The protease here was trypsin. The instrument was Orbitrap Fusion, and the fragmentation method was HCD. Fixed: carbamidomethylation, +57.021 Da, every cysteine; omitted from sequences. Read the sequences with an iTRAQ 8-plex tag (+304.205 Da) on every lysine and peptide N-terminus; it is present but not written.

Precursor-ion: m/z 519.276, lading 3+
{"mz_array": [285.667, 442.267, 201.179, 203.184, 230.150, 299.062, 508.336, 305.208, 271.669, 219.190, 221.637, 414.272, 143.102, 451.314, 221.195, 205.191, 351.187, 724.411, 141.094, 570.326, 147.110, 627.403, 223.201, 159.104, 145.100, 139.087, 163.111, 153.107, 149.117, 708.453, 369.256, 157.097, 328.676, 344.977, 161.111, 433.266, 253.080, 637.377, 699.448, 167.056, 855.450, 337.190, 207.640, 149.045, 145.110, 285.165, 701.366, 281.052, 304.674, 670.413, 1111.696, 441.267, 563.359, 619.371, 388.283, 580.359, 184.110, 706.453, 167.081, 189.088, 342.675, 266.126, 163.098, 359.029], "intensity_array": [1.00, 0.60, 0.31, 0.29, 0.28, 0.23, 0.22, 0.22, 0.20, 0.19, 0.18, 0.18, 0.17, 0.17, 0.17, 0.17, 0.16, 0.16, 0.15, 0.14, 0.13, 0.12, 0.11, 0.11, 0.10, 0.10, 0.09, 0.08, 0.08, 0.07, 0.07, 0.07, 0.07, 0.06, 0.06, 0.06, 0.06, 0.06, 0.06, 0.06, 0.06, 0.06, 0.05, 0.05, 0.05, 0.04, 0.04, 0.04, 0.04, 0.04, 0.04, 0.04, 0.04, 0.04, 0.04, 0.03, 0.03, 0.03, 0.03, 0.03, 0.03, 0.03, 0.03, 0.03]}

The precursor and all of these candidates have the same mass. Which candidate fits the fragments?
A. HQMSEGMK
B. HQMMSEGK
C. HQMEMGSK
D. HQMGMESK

HQMMSEGK (B). Totals of matched b and y ions: 8 for A, 11 for B, 8 for C and 8 for D.

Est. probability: 99%
Fragment matches:
451.314,y1
508.336,y2
637.377,y3
724.411,y4
855.450,y5
442.267,b1
221.637,b1^2
570.326,b2
285.667,b2^2
701.366,b3
351.187,b3^2
619.371,y3-H2O
342.675,b3-NH3^2
414.272,a1
305.208,cleaved tag